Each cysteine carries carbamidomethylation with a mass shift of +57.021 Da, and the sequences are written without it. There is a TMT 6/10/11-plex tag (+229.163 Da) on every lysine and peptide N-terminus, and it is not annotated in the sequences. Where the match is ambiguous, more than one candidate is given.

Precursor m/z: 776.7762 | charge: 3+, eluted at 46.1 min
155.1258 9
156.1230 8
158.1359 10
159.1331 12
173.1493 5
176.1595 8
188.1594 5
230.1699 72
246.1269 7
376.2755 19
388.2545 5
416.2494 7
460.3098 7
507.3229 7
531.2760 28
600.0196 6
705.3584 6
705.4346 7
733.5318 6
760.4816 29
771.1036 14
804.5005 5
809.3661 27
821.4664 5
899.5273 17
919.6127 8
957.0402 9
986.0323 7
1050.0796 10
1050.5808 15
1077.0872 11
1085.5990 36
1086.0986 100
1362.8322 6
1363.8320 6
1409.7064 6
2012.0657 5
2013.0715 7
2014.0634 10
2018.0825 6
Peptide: WDYDKNEWKK (near certain, 99%)
Modifications: only the fixed ones | Formula: C98[13C]16H170N20[15N]4O27 | Precursor mass error: -0.8 ppm | Cleavages seen: 6 of 9 | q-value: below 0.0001 | Source protein: Cytochrome c oxidase subunit 4 isoform 1, mitochondrial (Cox4i1, P19783) | Position in protein: 160-169 | Observed mass: 2327.307 Da | Order not shown by the fragments: Y3-D4, K5-E7
Peak identities: 230.1699 tag ion | 376.2755 y1 | 388.2545 a1 | 416.2494 b1 | 460.3098 y3^2 | 531.2760 b2 | 600.0196 y8^3 | 705.3584 b7^2 | 733.5318 y2 | 760.4816 y6^2 | 771.1036 parent-NH3^3 | 809.3661 b4 | 899.5273 y8^2 | 919.6127 y3 | 957.0402 y9^2 | 1409.7064 b7

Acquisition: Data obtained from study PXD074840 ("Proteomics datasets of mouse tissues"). The material is from Mus musculus. The digestion used trypsin. Acquired on Orbitrap Exploris 240 with HCD.